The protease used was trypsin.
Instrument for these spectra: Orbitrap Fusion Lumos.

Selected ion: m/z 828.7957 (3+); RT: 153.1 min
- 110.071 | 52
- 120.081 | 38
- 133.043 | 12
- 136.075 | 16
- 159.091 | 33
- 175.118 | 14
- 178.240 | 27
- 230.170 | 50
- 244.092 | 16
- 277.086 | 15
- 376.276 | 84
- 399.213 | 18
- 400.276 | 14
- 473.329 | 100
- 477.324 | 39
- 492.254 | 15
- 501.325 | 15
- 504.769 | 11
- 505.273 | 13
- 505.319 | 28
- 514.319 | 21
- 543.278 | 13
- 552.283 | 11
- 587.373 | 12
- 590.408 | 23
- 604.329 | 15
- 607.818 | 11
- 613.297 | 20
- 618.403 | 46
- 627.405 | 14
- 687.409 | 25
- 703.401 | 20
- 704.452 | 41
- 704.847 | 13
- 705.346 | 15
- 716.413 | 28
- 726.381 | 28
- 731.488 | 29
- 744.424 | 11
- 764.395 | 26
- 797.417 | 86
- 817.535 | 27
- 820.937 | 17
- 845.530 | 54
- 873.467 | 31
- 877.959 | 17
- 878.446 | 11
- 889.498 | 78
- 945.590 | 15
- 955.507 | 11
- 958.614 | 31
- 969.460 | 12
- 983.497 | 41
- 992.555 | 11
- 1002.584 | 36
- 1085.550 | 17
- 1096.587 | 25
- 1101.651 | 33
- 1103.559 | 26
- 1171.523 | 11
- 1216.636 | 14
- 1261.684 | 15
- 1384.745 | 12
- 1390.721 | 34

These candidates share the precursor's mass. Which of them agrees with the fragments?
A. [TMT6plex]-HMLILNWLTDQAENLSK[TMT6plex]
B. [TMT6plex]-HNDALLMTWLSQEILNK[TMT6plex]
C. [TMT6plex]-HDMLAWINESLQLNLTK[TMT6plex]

(C)
How many b and y ions does each candidate match? 1 for A, 2 for B and 13 for C.

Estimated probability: 99%
Interpreted peaks: 110.071 (Imm-H), 159.091 (Imm-W), 230.170 (whole tag), 376.276 (y1), 399.213 (b5²⁺), 477.324 (y2), 492.254 (b6²⁺), 590.408 (y3), 613.297 (b3), 704.452 (y4), 704.847 (b10-H2O²⁺), 705.346 (b10-NH3²⁺), 726.381 (b4), 797.417 (b5), 817.535 (y5), 945.590 (y6), 955.507 (a6), 983.497 (b6), 1096.587 (b7)